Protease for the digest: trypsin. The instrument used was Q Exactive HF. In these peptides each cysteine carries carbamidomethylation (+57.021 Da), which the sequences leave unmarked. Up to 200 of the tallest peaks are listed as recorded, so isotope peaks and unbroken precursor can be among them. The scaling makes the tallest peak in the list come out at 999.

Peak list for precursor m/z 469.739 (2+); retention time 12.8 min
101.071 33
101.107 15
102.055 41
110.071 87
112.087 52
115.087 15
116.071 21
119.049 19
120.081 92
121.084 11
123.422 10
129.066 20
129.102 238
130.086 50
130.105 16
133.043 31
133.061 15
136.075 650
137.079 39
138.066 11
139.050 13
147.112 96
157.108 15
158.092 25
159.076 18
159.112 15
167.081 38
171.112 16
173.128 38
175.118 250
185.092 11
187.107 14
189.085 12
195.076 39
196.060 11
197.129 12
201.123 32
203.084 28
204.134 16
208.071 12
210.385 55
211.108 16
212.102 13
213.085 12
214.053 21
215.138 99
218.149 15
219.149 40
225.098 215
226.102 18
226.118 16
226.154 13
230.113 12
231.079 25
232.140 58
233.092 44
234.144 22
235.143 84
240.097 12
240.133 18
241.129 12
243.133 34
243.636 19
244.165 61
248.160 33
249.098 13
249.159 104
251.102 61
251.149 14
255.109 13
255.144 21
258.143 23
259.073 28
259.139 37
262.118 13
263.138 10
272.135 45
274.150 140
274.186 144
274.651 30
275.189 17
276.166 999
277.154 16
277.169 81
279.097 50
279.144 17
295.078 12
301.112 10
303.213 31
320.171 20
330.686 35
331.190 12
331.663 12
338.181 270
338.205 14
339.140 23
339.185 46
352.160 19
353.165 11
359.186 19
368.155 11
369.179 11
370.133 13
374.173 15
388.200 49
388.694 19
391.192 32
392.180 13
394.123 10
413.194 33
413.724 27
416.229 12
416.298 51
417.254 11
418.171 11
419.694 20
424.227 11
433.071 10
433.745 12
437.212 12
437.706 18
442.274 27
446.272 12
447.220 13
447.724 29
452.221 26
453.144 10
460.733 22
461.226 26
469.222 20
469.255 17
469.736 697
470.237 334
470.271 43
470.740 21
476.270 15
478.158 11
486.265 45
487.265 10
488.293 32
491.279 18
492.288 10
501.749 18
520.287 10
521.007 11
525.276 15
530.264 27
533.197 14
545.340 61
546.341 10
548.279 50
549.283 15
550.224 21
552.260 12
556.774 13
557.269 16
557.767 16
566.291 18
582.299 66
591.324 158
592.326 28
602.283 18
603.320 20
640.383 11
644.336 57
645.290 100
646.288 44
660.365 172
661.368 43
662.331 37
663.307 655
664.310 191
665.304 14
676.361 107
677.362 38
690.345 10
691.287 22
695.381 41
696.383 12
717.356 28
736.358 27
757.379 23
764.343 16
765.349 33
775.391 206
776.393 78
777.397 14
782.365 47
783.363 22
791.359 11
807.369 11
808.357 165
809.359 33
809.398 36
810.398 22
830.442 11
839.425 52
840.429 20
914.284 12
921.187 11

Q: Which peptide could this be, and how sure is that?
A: IYDRDTR
Confidence: 98%

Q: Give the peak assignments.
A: 112.087 imm R-NH3 | 136.075 imm Y | 137.079 imm Y isotope | 157.108 y1-H2O | 158.092 y1-NH3 | 175.118 y1 | 249.159 a2 | 251.102 int YD-CO | 272.135 int DR | 274.150 y4++ | 274.651 y4++ isotope | 276.166 y2 | 277.154 b2 | 277.169 y2 isotope | 279.097 int YD | 331.663 y5++ | 374.173 b3-H2O | 391.192 y3 | 392.180 b3 | 413.194 y6++ | 460.733 prec-H2O++ | 461.226 prec-NH3++ | 469.736 prec++ | 470.237 prec++ isotope | 470.740 prec++ 2nd isotope | 520.287 a4 | 548.279 b4 | 549.283 b4 isotope | 550.224 int YDRD | 663.307 b5 | 664.310 b5 isotope | 807.369 y6-H2O | 808.357 y6-NH3 | 809.359 y6-NH3 isotope

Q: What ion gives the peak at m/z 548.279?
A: The m/z 548.279 peak is b4, meaning the first 4 residues (IYDR), charge 1+.